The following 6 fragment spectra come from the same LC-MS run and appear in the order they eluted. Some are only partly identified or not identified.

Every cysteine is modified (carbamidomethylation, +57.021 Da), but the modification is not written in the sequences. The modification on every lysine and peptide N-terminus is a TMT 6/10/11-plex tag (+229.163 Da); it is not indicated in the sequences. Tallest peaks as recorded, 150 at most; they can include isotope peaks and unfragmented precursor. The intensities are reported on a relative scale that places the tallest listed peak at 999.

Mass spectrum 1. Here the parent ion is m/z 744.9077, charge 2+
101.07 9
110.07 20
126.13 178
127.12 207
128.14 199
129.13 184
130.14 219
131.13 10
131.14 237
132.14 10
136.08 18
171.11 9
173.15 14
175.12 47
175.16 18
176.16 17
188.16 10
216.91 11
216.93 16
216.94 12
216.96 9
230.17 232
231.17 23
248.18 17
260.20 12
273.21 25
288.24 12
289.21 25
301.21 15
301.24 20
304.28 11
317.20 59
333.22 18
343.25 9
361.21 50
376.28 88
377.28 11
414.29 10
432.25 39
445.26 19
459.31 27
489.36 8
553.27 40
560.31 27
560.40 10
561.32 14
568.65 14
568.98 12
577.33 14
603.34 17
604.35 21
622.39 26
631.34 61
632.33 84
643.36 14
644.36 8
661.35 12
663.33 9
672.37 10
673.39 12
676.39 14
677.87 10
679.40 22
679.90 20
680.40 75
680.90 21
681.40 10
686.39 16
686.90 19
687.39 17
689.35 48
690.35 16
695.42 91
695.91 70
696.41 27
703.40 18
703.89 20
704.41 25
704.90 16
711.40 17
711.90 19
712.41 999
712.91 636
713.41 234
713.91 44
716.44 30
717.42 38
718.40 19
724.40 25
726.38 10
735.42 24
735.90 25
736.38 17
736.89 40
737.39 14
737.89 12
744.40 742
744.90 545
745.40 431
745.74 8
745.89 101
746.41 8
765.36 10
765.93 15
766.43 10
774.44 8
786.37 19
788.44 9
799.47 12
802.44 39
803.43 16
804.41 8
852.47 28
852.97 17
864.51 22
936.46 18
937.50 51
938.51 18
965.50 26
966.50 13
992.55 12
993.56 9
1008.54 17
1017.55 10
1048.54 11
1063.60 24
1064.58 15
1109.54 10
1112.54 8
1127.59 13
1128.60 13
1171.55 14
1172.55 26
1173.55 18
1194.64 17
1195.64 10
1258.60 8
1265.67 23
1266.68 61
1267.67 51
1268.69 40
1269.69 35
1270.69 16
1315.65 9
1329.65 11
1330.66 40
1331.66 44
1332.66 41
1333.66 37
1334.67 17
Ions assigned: 376.28 y1 +K, 799.47 y4 +LYM[Oxidation], 1127.59 y7 +AQE, 361.21 b1 +M, 432.25 b2 +A, 560.31 b3 +Q, 689.35 b4 +E, 802.44 b5 +L, 965.50 b6 +Y, 1112.54 b7 +M[Oxidation], 459.31 y2-CH4SO, 864.51 y5-CH4SO, 1063.60 y7-CH4SO, 1048.54 b7-CH4SO, 333.22 a1, 774.44 a5, 937.50 a6, 712.41 prec-CH4SO++, 735.90 prec-NH3++, 101.07 imm Q, 136.08 imm Y, 230.17 whole tag, 126.13 tag reporter, 127.12 tag reporter, 128.14 tag reporter, 129.13 tag reporter, 130.14 tag reporter, 131.14 tag reporter, 132.14 tag reporter 13C, 231.17 whole tag 13C, 377.28 y1 13C, 690.35 b4 13C, 712.91 prec-CH4SO++ 13C, 713.41 prec-CH4SO++ 13C2, 713.91 prec-CH4SO++ 13C3, 938.51 a6 13C, 966.50 b6 13C, 1128.60 y7 13C
Ranked matches:
  MAQELYM[Oxidation]K selected as M+1, leaning, 80%

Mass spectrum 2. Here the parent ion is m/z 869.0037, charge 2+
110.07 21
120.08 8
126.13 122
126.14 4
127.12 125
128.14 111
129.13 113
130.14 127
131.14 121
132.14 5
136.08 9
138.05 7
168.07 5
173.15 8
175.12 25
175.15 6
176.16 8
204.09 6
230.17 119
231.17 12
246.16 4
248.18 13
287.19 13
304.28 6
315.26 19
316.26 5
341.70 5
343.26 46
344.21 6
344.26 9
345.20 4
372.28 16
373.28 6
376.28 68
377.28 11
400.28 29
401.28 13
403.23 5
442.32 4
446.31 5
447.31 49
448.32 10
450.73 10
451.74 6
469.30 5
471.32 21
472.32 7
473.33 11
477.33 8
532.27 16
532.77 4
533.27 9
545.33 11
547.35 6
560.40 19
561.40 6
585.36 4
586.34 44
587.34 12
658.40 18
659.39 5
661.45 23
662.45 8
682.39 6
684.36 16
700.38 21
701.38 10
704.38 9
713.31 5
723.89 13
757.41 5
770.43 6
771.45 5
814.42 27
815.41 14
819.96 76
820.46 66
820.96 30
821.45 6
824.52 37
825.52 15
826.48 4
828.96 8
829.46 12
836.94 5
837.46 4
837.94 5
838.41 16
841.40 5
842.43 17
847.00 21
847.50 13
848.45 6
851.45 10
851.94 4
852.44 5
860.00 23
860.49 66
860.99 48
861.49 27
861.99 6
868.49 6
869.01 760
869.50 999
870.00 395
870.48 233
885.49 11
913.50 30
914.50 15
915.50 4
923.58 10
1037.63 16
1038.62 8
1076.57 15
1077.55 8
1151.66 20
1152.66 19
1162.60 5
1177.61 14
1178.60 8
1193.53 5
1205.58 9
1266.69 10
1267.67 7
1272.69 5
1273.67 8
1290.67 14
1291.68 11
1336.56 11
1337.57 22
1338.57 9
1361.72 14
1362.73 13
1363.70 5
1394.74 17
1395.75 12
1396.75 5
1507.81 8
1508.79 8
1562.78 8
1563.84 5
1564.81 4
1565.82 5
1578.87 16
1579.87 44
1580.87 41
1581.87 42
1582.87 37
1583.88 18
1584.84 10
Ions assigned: 376.28 y1 +K, 447.31 y2 +A, 560.40 y3 +I, 661.45 y4 +T, 824.52 y5 +Y, 923.58 y6 +V, 1037.63 y7 +N, 1151.66 y8 +N, 1266.69 y9 +N[Deamidated], 1394.74 y10 +Q, 343.26 b1 +L, 471.32 b2 +Q, 586.34 b3 +N[Deamidated], 700.38 b4 +N, 814.42 b5 +N, 913.50 b6 +V, 1076.57 b7 +Y, 1177.61 b8 +T, 1290.67 b9 +I, 1361.72 b10 +A, 1272.69 b9-H2O, 1273.67 b9-NH3, 315.26 a1, 860.00 prec-H2O++, 860.49 prec-NH3++, 869.01 prec++, 136.08 imm Y, 230.17 whole tag, 126.13 tag reporter, 127.12 tag reporter, 128.14 tag reporter, 129.13 tag reporter, 130.14 tag reporter, 131.14 tag reporter, 132.14 tag reporter 13C, 231.17 whole tag 13C, 316.26 a1 13C, 344.26 b1 13C, 377.28 y1 13C, 448.32 y2 13C, 472.32 b2 13C, 561.40 y3 13C, 587.34 b3 13C, 662.45 y4 13C, 825.52 y5 13C, 860.99 prec-NH3++ 13C, 861.49 prec-NH3++ 13C2, 861.99 prec-NH3++ 13C3, 869.50 prec++ 13C, 870.00 prec++ 13C2, 914.50 b6 13C, 915.50 b6 13C2, 1152.66 y8 13C, 1291.68 b9 13C, 1395.75 y10 13C, 1396.75 y10 13C2
Ranked matches:
  LQN[Deamidated]NNVYTIAK, confident, 98%
Monoisotopic mass: 1735.9874 Da
Bonds covered: 10 of 10

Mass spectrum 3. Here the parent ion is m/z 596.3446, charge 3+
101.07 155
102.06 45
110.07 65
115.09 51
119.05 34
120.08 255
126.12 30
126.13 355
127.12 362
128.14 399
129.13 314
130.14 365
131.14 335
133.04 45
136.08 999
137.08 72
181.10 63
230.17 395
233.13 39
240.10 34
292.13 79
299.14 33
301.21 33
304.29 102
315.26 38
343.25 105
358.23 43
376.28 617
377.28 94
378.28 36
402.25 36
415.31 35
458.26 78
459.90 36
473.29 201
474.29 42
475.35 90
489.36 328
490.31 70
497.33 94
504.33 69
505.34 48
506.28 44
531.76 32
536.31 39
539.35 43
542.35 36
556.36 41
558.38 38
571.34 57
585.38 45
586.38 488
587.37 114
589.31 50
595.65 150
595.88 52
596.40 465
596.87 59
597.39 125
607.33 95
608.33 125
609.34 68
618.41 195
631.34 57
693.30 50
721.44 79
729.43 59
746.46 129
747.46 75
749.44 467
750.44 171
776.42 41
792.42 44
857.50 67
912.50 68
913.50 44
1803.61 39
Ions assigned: 376.28 y1 +K, 489.36 y2 +L, 618.41 y3 +E, 746.46 y4 +Q, 301.21 b1 +A, 402.25 b2 +T, 473.29 b3 +A, 586.38 b4 +L, 749.44 b5 +Y, 912.50 b6 +Y, 729.43 y4-NH3, 857.50 y5-NH3, 558.38 a4, 721.44 a5, 292.13 int(YQ), 101.07 imm Q, 102.06 imm E, 136.08 imm Y, 230.17 whole tag, 126.12 tag reporter, 126.13 tag reporter, 127.12 tag reporter, 128.14 tag reporter, 129.13 tag reporter, 130.14 tag reporter, 131.14 tag reporter, 137.08 imm Y 13C, 377.28 y1 13C, 378.28 y1 13C2, 474.29 b3 13C, 747.46 y4 13C, 750.44 b5 13C, 913.50 b6 13C
Ranked matches:
  ATALYYQQELK selected as M+1, confident, 99%
Monoisotopic mass: 1785.0078 Da
Bonds covered: 10 of 10

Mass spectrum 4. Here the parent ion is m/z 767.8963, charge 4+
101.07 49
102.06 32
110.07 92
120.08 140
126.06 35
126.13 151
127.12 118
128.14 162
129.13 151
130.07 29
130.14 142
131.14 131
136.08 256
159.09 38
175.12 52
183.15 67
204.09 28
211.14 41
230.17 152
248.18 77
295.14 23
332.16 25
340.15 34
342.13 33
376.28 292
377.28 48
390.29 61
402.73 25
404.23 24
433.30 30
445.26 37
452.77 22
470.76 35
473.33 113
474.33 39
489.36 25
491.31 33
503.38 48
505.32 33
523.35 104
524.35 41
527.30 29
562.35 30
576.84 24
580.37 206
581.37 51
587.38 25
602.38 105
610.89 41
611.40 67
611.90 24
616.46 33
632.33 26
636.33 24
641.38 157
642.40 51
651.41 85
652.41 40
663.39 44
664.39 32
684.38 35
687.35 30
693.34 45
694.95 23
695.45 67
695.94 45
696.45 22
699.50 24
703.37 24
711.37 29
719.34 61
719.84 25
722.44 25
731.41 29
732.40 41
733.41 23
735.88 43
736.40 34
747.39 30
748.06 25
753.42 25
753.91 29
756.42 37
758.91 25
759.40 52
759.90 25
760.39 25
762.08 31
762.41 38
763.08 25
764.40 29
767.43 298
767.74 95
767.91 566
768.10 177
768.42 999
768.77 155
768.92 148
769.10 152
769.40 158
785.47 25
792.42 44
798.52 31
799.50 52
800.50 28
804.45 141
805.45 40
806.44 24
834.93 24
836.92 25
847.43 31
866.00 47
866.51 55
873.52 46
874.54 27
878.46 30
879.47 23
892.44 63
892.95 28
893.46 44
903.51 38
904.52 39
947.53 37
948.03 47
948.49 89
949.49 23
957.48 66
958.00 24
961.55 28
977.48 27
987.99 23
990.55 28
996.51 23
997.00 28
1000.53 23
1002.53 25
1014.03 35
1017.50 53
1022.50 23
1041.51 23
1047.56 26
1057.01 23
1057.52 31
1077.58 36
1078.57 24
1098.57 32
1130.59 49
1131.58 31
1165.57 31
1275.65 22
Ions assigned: 376.28 y1 +K, 523.35 y2 +F, 580.37 y3 +G, 651.41 y4 +A, 722.44 y5 +A, 445.26 b2 +NT, 641.38 b4 +PV, 804.45 b5 +Y, 903.51 b6 +V, 990.55 b7 +S, 1077.58 b8 +S, 1057.01 b17++, 987.99 y16-NH3++, 102.06 imm E, 110.07 imm H, 120.08 imm F, 136.08 imm Y, 159.09 imm W, 230.17 whole tag, 126.13 tag reporter, 127.12 tag reporter, 128.14 tag reporter, 129.13 tag reporter, 130.14 tag reporter, 131.14 tag reporter, 377.28 y1 13C, 524.35 y2 13C, 581.37 y3 13C, 652.41 y4 13C, 805.45 b5 13C, 904.52 b6 13C, 1057.52 b17++ 13C
Ranked matches:
  NTPVYVSSPTWENHN[Deamidated]GVFSAAGFK, leaning, 70%
  NTPVYVSSPTWEN[Deamidated]HNGVFSAAGFK, doubtful, 15%

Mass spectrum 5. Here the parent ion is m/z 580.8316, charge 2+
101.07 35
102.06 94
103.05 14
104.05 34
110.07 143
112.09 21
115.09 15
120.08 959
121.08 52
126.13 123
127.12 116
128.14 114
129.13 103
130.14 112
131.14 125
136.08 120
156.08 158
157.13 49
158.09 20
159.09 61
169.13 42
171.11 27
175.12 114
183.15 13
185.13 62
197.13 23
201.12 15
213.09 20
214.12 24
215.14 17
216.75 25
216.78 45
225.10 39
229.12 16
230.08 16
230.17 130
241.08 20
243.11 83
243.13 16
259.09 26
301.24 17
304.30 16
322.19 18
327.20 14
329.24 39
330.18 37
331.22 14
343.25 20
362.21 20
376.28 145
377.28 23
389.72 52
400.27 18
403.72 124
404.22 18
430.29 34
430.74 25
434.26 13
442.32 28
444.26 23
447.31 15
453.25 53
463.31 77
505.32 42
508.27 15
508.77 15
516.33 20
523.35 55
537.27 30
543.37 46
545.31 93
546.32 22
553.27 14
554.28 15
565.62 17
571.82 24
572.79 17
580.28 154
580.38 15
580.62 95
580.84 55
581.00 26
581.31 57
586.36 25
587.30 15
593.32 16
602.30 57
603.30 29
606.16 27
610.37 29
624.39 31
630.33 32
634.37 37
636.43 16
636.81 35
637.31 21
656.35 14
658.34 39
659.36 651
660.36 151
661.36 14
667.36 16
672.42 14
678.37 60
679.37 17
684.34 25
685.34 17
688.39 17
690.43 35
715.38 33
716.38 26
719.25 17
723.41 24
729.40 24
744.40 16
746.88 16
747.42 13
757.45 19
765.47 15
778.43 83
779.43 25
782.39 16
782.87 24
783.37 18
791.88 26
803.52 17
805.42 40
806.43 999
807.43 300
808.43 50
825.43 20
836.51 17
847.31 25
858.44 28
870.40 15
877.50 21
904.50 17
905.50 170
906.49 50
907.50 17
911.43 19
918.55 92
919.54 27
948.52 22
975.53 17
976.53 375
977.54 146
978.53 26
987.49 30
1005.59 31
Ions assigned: 156.08 y1 +H, 243.11 y2 +S, 329.24 b1 +V, 442.32 b2 +L, 543.37 b3 +T, 690.43 b4 +F, 803.52 b5 +L, 918.55 b6 +D, 1005.59 b7 +S, 225.10 y2-H2O, 672.42 b4-H2O, 301.24 a1, 571.82 prec-H2O++, 362.21 int(LTF), 110.07 imm H, 120.08 imm F, 230.17 whole tag, 126.13 tag reporter, 127.12 tag reporter, 128.14 tag reporter, 129.13 tag reporter, 130.14 tag reporter, 131.14 tag reporter, 121.08 imm F 13C
Ranked matches:
  VLTFLDSH, tentative, 40%
  VITFLDSH, tentative, 40%
The I/L forms fit the peaks equally well.

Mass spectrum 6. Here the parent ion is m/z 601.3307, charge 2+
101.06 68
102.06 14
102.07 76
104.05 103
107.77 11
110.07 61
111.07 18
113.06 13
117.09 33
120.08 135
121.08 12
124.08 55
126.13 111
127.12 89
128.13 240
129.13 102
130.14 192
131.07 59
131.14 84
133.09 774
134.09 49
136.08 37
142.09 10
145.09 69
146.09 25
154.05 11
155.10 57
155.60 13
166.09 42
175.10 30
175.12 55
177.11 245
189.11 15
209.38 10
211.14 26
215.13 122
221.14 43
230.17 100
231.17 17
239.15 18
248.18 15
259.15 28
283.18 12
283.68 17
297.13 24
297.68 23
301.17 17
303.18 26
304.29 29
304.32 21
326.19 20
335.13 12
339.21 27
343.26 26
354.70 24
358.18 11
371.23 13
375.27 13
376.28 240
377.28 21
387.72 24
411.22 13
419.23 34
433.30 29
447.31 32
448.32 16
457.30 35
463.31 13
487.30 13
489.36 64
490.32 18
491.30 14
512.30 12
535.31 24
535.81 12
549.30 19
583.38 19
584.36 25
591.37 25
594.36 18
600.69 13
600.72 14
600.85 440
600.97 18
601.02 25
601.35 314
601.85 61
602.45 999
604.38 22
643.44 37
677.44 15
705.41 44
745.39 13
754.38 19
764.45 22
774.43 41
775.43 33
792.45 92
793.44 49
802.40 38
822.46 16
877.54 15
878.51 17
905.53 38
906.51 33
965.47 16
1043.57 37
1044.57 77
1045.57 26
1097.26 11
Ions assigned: 166.09 y1 +F, 297.13 y2 +M, 343.26 b1 +I, 490.32 b2 +F, 591.37 b3 +T, 705.41 b4 +N, 792.45 b5 +S, 905.53 b6 +L, 774.43 b5-H2O, 877.54 a6, 104.05 imm M, 120.08 imm F, 230.17 whole tag, 126.13 tag reporter, 127.12 tag reporter, 128.13 tag reporter, 129.13 tag reporter, 130.14 tag reporter, 131.14 tag reporter, 121.08 imm F 13C, 231.17 whole tag 13C, 775.43 b5-H2O 13C
Ranked matches:
  IFTNSLMF, fairly confident, 85%
Monoisotopic mass: 1200.6416 Da
Bonds covered: 7 of 7

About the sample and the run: The material is from Rattus norvegicus. The study asks how gonadotropin-releasing hormone (GnRH) stimulation changes protein abundance and protein phosphorylation in the rat adenohypophysis, in relation to FSH synthesis and secretion. Male rats received a GnRH analog (gonadorelin) or served as negative controls, three pooled replicates per group. Samples were TMT-labelled, combined, fractionated by high-pH HPLC and analysed for the proteome and an IMAC-enriched phosphoproteome. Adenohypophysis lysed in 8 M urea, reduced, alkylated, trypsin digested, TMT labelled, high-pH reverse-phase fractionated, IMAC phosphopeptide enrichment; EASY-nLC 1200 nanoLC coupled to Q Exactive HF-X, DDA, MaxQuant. Experimental condition: material: adenohypophysis; multiplexed conditions: negative control and GnRH (gonadorelin) treated. The digest was prepared with trypsin. Fragmentation = HCD.